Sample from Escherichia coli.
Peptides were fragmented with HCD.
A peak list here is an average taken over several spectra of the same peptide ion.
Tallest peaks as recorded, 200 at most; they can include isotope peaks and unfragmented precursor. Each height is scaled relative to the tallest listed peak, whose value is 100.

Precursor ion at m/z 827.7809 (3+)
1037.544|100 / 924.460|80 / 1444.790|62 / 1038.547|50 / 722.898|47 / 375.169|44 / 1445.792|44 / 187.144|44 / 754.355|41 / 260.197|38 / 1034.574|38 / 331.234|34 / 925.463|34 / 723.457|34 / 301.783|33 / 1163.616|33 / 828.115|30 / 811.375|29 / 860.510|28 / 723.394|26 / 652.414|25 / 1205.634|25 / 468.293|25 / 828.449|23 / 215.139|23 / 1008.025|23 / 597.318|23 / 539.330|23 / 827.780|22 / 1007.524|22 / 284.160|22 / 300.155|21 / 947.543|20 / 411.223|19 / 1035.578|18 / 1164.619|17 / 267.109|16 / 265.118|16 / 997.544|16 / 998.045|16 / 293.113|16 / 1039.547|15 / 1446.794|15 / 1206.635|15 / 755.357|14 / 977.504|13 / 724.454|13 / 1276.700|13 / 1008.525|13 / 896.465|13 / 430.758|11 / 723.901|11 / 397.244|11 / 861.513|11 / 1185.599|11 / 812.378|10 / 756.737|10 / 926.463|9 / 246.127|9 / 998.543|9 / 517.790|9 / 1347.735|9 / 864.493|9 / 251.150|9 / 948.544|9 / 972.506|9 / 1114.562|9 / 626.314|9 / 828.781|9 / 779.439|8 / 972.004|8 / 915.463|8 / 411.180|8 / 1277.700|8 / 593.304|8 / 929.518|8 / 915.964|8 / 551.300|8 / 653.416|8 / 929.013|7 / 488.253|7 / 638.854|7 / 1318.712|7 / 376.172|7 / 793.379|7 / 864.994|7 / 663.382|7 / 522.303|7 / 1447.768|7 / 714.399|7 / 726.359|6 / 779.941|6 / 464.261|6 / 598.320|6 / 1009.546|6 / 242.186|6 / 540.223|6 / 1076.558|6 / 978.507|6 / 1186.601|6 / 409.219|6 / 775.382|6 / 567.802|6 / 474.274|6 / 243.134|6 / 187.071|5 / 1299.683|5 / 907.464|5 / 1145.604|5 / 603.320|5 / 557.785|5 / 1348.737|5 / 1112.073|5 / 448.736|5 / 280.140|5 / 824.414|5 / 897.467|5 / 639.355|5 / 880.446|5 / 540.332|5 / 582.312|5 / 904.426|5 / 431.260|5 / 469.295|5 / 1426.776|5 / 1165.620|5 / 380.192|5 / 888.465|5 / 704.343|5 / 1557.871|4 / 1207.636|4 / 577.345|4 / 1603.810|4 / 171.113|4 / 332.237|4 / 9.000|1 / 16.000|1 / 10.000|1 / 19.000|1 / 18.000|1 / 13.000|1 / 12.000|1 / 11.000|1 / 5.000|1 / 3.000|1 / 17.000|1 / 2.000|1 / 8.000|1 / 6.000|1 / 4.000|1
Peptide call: TLC(cam)LHEGIIPALESSHALAHALK
Posterior probability: 0.99
Calculated monoisotopic mass: 2480.3210 Da
Explained intensity: 84%
Source protein: Tryptophan synthase beta chain (trpB, P0A879)
Residues: 338-360
Order not shown by the fragments: T1-L2, L22-K23
Assigned peaks:
1037.544	b9+
924.460	b8+
1444.790	y14+
1038.547	b9+ 13C
722.898	y14++
375.169	b3+
1445.792	y14+ 13C
187.144	a2+
754.355	b6+
260.197	y2+
1034.574	y10+
331.234	y3+
925.463	b8+ 13C
723.457	y7+
1163.616	y11+
828.115	precursor+++ 13C
811.375	b7+
860.510	y8+
723.394	y14++ 13C
652.414	y6+
1205.634	b11+
468.293	y4+
828.449	precursor+++ 13C2
215.139	b2+
1008.025	b19++ 13C
539.330	y5+
827.780	precursor+++
1007.524	b19++
300.155	internal EGI
947.543	y9+
411.223	internal PALE
1035.578	y10+ 13C
1164.619	y11+ 13C
267.109	internal HE
997.544	y19++
998.045	y19++ 13C
1039.547	b9+ 13C2
1446.794	y14+ 13C2
1206.635	b11+ 13C
755.357	b6+ 13C
724.454	y7+ 13C
1276.700	y12+
1008.525	b19++ 13C2
896.465	a8+
430.758	y8++
723.901	y14++ 13C2
861.513	y8+ 13C
812.378	b7+ 13C
926.463	b8+ 13C2
998.543	y19++ 13C2
517.790	y10++
1347.735	y13+
864.493	y17++
251.150	internal LH
948.544	y9+ 13C
972.506	b18++ 13C
828.781	precursor+++ 13C3
779.439	y15++
972.004	b18++
915.463	b17++
411.180	internal C(cam)LH
1277.700	y12+ 13C
929.518	y18++ 13C
915.964	b17++ 13C
653.416	y6+ 13C
929.013	y18++
488.253	b4+
638.854	y12++
1318.712	b12+
376.172	b3+ 13C
864.994	y17++ 13C
522.303	y5-NH3+
1447.768	b13+
726.359	a6+
779.941	y15++ 13C
1009.546	a9+
242.186	y2-H2O+
540.223	internal C(cam)LHE
409.219	internal SHAL
567.802	b10++
474.274	y9++
243.134	internal LE
187.071	internal EG
1145.604	y11-H2O+
603.320	b11++
1348.737	y13+ 13C
280.140	internal AHA
897.467	a8+ 13C
639.355	y12++ 13C
540.332	y5+ 13C
582.312	y11++
431.260	y8++ 13C
469.295	y4+ 13C
1426.776	y14-H2O+
1165.620	y11+ 13C2
380.192	internal LHE
1557.871	y15+
1207.636	b11+ 13C2
1603.810	b15-H2O+
171.113	internal GI
332.237	y3+ 13C